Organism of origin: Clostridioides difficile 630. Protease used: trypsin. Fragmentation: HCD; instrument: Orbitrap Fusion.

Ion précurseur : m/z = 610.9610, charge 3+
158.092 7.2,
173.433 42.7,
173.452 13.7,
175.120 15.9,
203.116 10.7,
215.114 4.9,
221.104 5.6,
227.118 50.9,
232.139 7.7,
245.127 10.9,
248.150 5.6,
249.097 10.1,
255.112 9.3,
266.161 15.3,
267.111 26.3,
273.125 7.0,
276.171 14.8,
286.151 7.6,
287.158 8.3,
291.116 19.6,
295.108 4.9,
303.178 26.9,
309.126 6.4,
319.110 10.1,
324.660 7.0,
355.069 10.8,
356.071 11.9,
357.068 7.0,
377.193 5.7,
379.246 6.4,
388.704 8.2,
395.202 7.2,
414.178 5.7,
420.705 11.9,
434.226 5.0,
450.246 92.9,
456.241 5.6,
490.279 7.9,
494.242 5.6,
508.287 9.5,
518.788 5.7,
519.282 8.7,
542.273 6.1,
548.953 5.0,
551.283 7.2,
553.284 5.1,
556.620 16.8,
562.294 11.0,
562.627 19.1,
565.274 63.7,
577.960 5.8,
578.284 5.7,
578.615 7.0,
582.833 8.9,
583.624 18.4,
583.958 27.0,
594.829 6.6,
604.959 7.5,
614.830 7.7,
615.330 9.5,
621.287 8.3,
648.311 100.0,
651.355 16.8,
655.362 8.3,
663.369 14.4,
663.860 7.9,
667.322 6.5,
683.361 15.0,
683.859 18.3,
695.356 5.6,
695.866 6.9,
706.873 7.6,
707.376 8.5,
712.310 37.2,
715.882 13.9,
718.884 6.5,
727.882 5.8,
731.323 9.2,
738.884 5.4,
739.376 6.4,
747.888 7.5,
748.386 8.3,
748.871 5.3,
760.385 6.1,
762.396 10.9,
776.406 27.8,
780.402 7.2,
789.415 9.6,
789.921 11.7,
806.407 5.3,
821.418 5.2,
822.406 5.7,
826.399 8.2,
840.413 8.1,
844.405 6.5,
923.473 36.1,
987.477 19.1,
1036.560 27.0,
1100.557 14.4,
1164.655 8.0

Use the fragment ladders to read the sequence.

For precursor m/z 610.9610 and charge 3+: neutral mass 1829.861 Da.

From a start of water plus a proton (19.018), the y ions read from the C-terminal end:
y1 175.120: +156.102 = R
y2 232.139: +57.019 = G
y3 303.178: +71.039 = A
y4 450.246: +147.068 = F
y5 565.274: +115.028 = D
y6 712.310: +147.036 = M(+15.99)
y7 840.413: +128.103 = K
y8 987.477: +147.064 = F
y9 1100.557: +113.080 = L/I
Whole peptide (MH+) minus the last y ion: 730.31 = an unresolved gap

b series read N-terminus first; origin at a proton (1.007):
b ion 731.323: +730.316 = an unresolved gap
b ion 844.405: +113.082 = L/I

What the steps support is <gap 730.316>LFKM[Oxidation]DFAGR; they leave the rest open. Mass does not tell L from I, so L stands for either.

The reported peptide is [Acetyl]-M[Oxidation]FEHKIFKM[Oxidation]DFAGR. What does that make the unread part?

730.316 = [Acetyl]-M[Oxidation]FEHK (calculated 730.311)
Calculated mass 1829.859 Da; observed 1829.861 Da.

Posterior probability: 0.99
Explained peaks: 158.092 y1-17, 175.120 y1, 215.114 y2-17, 232.139 y2, 273.125 b2-64, 286.151 y3-17, 303.178 y3, 309.126 a2, 319.110 b2-18, 377.193 internal EHK-18, 379.246 internal HKI, 388.704 y7-64^2, 395.202 internal EHK, 414.178 internal FEH, 420.705 y7^2, 450.246 y4, 494.242 y8^2, 508.287 internal EHKI, 542.273 y9-17^2, 551.283 b8-18^2, 565.274 y5, 582.833 y10-64^2, 604.959 prec-18^3, 614.830 y10^2, 615.330 y10^2 M+1, 648.311 y6-64, 667.322 b5-64, 683.361 y11^2, 683.859 y11^2 M+1, 712.310 y6, 715.882 y12-64^2, 731.323 b5, 738.884 y12-18^2, 739.376 y12-17^2, 747.888 y12^2, 748.386 y12^2 M+1, 776.406 y7-64, 780.402 b6-64, 789.415 y13-64^2, 789.921 y13-64^2 M+1, 821.418 y13^2, 822.406 y7-18, 826.399 b6-18, 840.413 y7, 844.405 b6, 923.473 y8-64, 987.477 y8, 1036.560 y9-64, 1100.557 y9, 1164.655 y10-64